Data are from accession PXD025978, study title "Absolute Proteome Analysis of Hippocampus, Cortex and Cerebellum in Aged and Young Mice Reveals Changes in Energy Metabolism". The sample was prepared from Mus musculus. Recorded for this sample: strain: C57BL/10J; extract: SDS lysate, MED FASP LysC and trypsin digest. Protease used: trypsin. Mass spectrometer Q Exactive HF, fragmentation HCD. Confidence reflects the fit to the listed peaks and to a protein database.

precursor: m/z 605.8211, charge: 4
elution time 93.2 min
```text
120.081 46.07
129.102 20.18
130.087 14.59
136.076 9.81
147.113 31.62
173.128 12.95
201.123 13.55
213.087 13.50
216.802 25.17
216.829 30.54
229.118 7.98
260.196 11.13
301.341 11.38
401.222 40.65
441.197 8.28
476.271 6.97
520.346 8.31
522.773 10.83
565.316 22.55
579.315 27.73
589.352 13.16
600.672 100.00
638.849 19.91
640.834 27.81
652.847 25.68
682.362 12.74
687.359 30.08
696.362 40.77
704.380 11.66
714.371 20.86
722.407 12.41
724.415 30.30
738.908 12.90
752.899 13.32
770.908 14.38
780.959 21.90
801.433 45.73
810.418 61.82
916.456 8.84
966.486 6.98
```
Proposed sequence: TTRNMGRLNLFSLDPDIDTLK
Confidence: almost certain
Modifications: none | Explained intensity: 54% | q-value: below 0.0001 | Species: Mus musculus
Ion assignments:
immonium F 120.08
y1-H2O 129.10
y1-NH3 130.09
y1 147.11
int(SL-CO) 173.13
int(SL) 201.12
int(DP) 213.09
int(LD) 229.12
y2 260.20
y7 2+ 401.22
int(LDPD) 441.20
y4 476.27
b9 2+ 522.77
b10 2+ 579.32
y5 589.35
b11 2+ 652.85
b12 2+ 696.36
y6 704.38
b13 2+ 752.90
y7 801.43
b14 2+ 810.42
y8 916.46